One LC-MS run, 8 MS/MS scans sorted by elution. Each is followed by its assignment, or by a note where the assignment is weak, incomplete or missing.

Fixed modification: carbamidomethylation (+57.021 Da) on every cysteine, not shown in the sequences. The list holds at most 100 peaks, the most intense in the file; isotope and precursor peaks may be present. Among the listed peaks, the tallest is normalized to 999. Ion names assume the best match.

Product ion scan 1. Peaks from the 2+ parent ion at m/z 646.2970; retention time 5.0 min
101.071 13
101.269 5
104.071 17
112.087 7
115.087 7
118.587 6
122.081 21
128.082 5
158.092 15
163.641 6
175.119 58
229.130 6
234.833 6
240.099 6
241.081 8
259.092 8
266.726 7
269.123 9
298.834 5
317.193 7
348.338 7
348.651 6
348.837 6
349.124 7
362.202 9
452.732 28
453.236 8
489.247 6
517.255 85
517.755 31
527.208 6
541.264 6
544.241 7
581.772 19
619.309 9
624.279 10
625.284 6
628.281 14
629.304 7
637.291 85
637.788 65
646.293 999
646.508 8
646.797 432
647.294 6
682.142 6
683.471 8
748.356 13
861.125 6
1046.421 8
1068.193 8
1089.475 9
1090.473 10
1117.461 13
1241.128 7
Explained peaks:
175.119	y1 +R
317.193	y3 +AA
619.309	y6 +NST
748.356	y7 +E
452.732	y8^2+ +R
517.255	y9^2+ +E
581.772	y10^2+ +E
259.092	b2 +EE
544.241	b4 +ER
1117.461	b10
158.092	y1-NH3
229.130	y2-NH3
241.081	b2-H2O
527.208	b4-NH3
1089.475	a10
637.291	parent-H2O^2+
646.293	parent^2+
112.087	imm. R-NH3
453.236	y8^2+ isotope
517.755	y9^2+ isotope
637.788	parent-H2O^2+ isotope
646.797	parent^2+ isotope
647.294	parent^2+ 2nd isotope
1090.473	a10 isotope
Likeliest peptide: EEERENSTAAR
Certainty: 0.99
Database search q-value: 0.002; Measured neutral mass: 1290.579 Da; Residues whose order the peaks leave open: N6-T8

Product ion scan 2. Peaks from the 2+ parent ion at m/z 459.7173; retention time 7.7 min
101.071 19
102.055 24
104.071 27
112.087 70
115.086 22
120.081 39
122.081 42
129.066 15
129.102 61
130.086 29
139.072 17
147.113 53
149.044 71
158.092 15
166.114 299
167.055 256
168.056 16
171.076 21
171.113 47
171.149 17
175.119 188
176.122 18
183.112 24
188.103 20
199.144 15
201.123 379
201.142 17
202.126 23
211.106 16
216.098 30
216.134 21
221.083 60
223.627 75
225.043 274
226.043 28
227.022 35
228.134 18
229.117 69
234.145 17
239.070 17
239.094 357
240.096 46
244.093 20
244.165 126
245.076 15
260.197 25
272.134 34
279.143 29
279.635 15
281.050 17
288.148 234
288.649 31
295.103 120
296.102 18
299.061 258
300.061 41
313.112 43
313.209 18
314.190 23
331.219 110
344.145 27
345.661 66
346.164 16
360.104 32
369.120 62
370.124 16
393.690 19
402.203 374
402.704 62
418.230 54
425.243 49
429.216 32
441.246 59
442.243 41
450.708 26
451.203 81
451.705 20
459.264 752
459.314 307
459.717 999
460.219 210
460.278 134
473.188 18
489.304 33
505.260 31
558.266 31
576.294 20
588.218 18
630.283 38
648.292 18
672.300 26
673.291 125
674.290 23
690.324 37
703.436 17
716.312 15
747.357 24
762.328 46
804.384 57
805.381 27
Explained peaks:
175.119	y1 +R
331.219	y2 +R
288.148	y4^2+ +ED
345.661	y5^2+ +D
402.203	y6^2+ +I
229.117	b2 +DI
344.145	b3 +D
473.188	b4 +E
588.218	b5 +D
158.092	y1-NH3
313.209	y2-H2O
314.190	y2-NH3
429.216	y3-NH3
558.266	y4-NH3
279.143	y4-H2O^2+
279.635	y4-NH3^2+
672.300	y5-H2O
673.291	y5-NH3
393.690	y6-NH3^2+
211.106	b2-H2O
201.123	a2
450.708	parent-H2O^2+
451.203	parent-NH3^2+
459.717	parent^2+
360.104	DED internal
102.055	imm. E
112.087	imm. R-NH3
176.122	y1 isotope
202.126	a2 isotope
288.649	y4^2+ isotope
346.164	y5^2+ isotope
402.704	y6^2+ isotope
451.705	parent-NH3^2+ isotope
460.219	parent^2+ isotope
674.290	y5-NH3 isotope
Likeliest peptide: DIDEDRR
Certainty: 0.95
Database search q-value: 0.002; Measured neutral mass: 917.420 Da; Residues whose order the peaks leave open: none

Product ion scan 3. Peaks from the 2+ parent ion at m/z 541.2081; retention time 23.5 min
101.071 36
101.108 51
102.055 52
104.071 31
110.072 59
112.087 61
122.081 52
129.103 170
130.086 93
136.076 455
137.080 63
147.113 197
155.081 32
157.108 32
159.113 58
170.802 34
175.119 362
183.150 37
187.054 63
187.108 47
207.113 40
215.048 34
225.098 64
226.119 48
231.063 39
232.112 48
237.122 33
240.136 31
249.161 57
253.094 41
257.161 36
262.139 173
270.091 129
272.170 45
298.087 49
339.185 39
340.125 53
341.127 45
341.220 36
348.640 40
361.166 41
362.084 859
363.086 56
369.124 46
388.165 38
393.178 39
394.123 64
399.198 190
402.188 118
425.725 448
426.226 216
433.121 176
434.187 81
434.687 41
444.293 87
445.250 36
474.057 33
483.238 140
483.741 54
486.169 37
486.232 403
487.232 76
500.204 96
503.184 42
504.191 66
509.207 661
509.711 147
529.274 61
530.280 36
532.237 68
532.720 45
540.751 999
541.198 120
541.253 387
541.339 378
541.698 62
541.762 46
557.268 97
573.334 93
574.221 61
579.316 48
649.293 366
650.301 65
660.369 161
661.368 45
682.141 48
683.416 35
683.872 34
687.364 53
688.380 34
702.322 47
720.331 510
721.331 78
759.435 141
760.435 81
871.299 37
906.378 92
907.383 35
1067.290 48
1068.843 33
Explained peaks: none
Likeliest peptide: no reliable match
Measured neutral mass: 1080.402 Da

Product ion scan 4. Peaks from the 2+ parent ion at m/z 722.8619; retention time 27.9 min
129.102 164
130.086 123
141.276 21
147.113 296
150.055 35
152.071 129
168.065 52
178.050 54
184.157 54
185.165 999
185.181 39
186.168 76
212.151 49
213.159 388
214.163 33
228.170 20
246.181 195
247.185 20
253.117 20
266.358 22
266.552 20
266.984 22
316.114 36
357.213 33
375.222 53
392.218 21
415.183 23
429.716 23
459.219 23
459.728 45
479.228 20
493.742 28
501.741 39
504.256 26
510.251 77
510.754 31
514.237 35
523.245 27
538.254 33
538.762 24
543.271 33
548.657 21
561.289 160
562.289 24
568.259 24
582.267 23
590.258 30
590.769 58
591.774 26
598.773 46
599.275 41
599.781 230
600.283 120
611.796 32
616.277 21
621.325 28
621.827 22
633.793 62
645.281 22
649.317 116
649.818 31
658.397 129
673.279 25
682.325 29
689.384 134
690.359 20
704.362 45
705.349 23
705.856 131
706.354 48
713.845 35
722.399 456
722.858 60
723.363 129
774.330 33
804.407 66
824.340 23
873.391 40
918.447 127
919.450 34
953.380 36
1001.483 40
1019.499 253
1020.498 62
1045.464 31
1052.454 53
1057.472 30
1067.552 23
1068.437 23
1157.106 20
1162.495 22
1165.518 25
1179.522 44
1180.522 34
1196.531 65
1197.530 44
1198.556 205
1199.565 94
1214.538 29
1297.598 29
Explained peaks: none
Likeliest peptide: no confident match
Measured neutral mass: 1443.709 Da

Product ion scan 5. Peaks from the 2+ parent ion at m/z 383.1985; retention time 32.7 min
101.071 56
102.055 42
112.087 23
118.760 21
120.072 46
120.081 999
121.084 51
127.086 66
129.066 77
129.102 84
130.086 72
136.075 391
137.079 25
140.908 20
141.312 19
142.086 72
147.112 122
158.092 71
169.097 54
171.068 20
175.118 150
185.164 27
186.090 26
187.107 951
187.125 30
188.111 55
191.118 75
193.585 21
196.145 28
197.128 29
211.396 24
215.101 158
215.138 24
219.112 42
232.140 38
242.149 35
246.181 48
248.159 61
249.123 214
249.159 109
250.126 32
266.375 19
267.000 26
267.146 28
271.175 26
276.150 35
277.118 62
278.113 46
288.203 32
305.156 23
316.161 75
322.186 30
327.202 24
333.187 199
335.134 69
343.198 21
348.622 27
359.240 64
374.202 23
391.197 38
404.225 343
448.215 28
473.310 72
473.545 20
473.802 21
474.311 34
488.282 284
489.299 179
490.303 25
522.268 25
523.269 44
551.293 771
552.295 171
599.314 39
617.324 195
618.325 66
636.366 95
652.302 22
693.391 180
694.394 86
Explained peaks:
175.118	y1 +R
232.140	y2 +G
333.187	y3 +T
404.225	y4 +A
551.293	y5 +F
276.150	y5^2+
215.101	b2 +DV
158.092	y1-NH3
316.161	y3-NH3
267.146	y5-H2O^2+
187.107	a2
191.118	FA-CO internal
219.112	FA internal
112.087	imm. R-NH3
120.081	imm. F
121.084	imm. F isotope
188.111	a2 isotope
552.295	y5 isotope
Likeliest peptide: DVFATGR
Certainty: 0.80
Other contenders: something unlisted 0.20
Measured neutral mass: 764.382 Da
Probable second peptide in the scan: AGYNLVK [z=2] - b2 129.066, y1 147.112, y2 246.181, y4 473.310, b6 618.325, y5 636.366, y6 693.391

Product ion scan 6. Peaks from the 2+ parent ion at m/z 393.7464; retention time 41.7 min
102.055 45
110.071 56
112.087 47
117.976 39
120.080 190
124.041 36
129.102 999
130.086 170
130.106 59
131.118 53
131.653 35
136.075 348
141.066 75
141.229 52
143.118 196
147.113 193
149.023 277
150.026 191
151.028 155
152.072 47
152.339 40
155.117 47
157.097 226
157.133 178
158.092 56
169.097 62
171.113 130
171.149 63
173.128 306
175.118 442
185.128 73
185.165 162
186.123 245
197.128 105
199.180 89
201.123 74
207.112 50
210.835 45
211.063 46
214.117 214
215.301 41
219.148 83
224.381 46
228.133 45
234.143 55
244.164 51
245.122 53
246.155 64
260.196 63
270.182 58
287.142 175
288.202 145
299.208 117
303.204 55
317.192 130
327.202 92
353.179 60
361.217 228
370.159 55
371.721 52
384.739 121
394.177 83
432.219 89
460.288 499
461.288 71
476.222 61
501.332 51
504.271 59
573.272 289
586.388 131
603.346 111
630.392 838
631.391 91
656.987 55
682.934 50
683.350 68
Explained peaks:
175.118	y1 +R
361.217	y3 +VS
460.288	y4 +V
630.392	y6 +GL
157.097	b2 +GV
214.117	b3 +G
327.202	b4 +L
158.092	y1-NH3
245.122	y2-NH3
129.102	a2
186.123	a3
299.208	a4
384.739	parent-H2O^2+
143.118	GL-CO internal
171.113	GL internal
270.182	VGL internal
112.087	imm. R-NH3
130.106	a2 isotope
461.288	y4 isotope
631.391	y6 isotope
Likeliest peptide: GVGLVVSR
Certainty: 0.65
Other contenders: something unlisted 0.35
Measured neutral mass: 785.478 Da

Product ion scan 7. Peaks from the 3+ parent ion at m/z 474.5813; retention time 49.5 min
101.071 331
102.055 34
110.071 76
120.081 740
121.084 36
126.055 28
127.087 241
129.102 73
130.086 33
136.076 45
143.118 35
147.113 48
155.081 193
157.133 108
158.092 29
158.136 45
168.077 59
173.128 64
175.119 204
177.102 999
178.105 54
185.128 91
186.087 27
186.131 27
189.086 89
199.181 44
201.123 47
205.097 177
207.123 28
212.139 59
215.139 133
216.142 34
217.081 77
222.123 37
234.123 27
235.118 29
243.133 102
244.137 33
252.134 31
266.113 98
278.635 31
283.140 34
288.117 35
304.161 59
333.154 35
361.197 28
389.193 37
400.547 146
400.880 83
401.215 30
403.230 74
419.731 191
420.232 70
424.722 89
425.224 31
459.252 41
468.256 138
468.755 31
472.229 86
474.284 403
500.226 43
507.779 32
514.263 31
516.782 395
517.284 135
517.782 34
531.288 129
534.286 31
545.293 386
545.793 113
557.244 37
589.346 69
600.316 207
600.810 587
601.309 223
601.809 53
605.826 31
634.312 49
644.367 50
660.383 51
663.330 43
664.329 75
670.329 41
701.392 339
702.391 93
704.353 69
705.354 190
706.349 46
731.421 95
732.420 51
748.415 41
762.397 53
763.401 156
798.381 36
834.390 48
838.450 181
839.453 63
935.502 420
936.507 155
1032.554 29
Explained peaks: none
Likeliest peptide: no reliable match
Measured neutral mass: 1420.722 Da

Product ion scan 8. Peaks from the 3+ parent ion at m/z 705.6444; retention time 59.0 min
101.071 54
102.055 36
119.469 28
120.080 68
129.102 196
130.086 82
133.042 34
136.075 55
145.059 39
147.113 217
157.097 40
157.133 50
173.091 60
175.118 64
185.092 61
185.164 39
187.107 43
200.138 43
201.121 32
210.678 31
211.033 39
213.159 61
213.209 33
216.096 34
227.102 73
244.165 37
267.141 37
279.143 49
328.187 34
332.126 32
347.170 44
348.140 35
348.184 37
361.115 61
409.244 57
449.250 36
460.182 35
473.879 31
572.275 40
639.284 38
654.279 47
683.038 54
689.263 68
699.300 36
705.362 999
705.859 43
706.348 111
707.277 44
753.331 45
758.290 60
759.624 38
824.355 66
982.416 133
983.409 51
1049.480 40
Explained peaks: none
Likeliest peptide: no peptide assigned
Measured neutral mass: 2113.911 Da

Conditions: Organism(s): Marchantia polymorpha. Protein cleavage by trypsin. Instrument: Q Exactive Plus, HCD.